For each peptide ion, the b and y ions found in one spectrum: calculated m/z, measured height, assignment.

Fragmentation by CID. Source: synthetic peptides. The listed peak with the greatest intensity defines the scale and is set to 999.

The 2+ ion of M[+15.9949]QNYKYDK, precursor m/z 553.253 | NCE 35
959.393(666) b7;958.463(67) y7;844.366(433) b6;830.404(966) y6;
716.361(433) y5;681.302(100) b5;480.200(100) b7++;425.203(999) y3;
422.687(100) b6++;390.144(133) b3;276.101(400) b2;262.140(300) y2

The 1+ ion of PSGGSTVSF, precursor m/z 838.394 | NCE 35
741.341(67) y8;673.315(599) b8;654.309(150) y7;586.283(999) b7;
540.266(283) y5;487.215(100) b6;453.234(166) y4;386.167(283) b5;
352.187(17) y3;299.135(183) b4;253.118(17) y2

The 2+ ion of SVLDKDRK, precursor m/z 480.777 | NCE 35
814.442(90) b7;774.447(490) y6;661.363(470) y5;658.341(480) b6;
546.336(509) y4;543.314(50) b5;437.261(60) y7++;418.241(350) y3;
415.219(160) b4;407.725(110) b7++;387.727(999) y6++;331.185(70) y5++;
329.674(20) b6++;303.214(500) y2;300.192(90) b3;273.672(70) y4++;
187.108(350) b2;147.113(10) y1

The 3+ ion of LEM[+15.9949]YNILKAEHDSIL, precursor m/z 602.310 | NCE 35
1025.563(20) y9;912.479(40) y8;893.444(30) b7;846.419(290) y14++;
837.414(719) b14++;784.384(70) y7;781.898(999) y13++;780.360(340) b6;
737.356(110) b12++;713.346(30) y6;708.380(240) y12++;679.842(60) b11++;
667.276(50) b5;626.848(40) y11++;584.304(170) y5;569.827(20) y10++;
553.233(200) b4;546.792(40) b9++;513.285(30) y9++;511.273(50) b8++;
456.743(50) y8++;447.245(40) y4;392.695(20) y7++;390.169(30) b3;
245.186(40) y2;243.134(120) b2

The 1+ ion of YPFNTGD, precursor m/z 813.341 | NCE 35
680.304(392) b6;650.278(999) y6;623.282(960) b5;553.225(823) y5;
522.235(705) b4;408.192(568) b3;406.157(176) y4;292.114(98) y3;
261.123(313) b2

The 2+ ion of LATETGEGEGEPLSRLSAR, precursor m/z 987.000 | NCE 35
1798.882(128) b18;1727.845(21) b17;1640.813(53) b16;1558.782(11) y15;
1527.729(149) b15;1457.734(21) y14;1284.595(21) b13;1271.670(159) y12;
1171.511(11) b12;1085.606(595) y10;1074.459(128) b11;1028.585(53) y9;
945.416(42) b10;930.458(149) y18++;899.542(893) y8;894.940(128) y17++;
888.395(106) b9;864.426(32) b17++;844.416(74) y16++;802.489(21) y7;
779.895(819) y15++;764.368(21) b15++;759.352(32) b8;729.371(149) y14++;
702.330(42) b7;700.860(64) y13++;689.405(42) y6;636.339(999) y12++;
607.828(21) y11++;602.373(32) y5;573.288(11) b6;543.307(255) y10++;
516.266(21) b5;514.796(21) y9++;446.272(149) y4;415.219(11) b4;
333.188(42) y3